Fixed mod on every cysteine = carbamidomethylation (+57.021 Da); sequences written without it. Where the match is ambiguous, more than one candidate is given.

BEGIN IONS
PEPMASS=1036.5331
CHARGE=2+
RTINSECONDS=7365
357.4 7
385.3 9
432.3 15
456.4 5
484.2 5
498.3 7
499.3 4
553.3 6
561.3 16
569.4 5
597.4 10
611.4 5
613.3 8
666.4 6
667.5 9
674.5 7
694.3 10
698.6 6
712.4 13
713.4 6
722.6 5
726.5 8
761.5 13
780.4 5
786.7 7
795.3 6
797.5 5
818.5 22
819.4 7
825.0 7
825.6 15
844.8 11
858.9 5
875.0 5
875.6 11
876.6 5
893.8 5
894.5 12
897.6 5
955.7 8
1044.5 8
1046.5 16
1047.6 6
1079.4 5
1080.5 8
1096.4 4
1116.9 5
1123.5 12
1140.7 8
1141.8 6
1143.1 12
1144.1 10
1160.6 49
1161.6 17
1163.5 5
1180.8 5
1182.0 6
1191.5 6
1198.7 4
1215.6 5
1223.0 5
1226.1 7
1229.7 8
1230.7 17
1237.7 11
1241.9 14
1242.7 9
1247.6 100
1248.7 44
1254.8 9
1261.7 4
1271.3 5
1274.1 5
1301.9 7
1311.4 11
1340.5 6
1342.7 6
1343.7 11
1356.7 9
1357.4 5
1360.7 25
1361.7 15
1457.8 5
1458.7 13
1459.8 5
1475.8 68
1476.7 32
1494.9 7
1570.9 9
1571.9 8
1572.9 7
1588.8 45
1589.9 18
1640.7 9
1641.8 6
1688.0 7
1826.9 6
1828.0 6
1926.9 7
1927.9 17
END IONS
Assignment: VDGLVLDLSNNGGGSLEDAVK
Confidence in the match: 99%
Mods: none
Chemical formula: C87H146N24O34
Bonds covered: 15 of 20
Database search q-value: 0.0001
Order not fixed by the main ion series: V1-L4, D18-A19, V20-K21
Fragment ions: 1247.6 y13 | 1475.8 y15 | 1160.6 y12 | 1588.8 y16 | 1248.7 y13+i | 1476.7 y15+i | 1360.7 y14 | 818.5 y8 | 1589.9 y16+i | 1161.6 y12+i | 1230.7 y13-NH3 | 561.3 y5 | 1046.5 y11 | 432.3 y4 | 1361.7 y14+i | 825.6 b8 | 1458.7 y15-NH3 | 712.4 b7 | 761.5 y7 | 894.5 b9-H2O | 844.8 y17²⁺ | 1343.7 y14-NH3 | 875.6 y9 | 1237.7 b13-NH3 | 597.4 b6 | 694.3 b7-H2O | 1640.7 b17 | 1570.9 y16-H2O | 1254.8 b13 | 385.3 b4 | 1140.7 b11 | 1571.9 y16-H2O+i | 1229.7 y13-H2O | 357.4 a4 | 1494.9 b16-NH3 | 819.4 y8+i | 674.5 y6 | 1688.0 y17 | 1641.8 b17+i | 1047.6 y11+i | 1141.8 b11+i | 1826.9 b19 | 713.4 b7+i | 1342.7 y14-H2O | 1828.0 b19+i | 569.4 a6 | 1457.8 y15-H2O | 1459.8 y15-NH3+i | 484.2 b5 | 797.5 a8 | 876.6 y9+i | 456.4 a5 | 1180.8 b12-NH3

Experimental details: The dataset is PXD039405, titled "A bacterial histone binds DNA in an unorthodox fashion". Conditions of this sample: organism: Bdellovibrio bacteriovorus; material: cells; extract: sucrose gradient top fraction (soluble cytosolic proteins); method: LTQ Orbitrap Velos, CID, 120 min stepped gradient. Digestion was done with trypsin. Which fragmentation method? CID. Fragment m/z values are accurate only to about 0.5.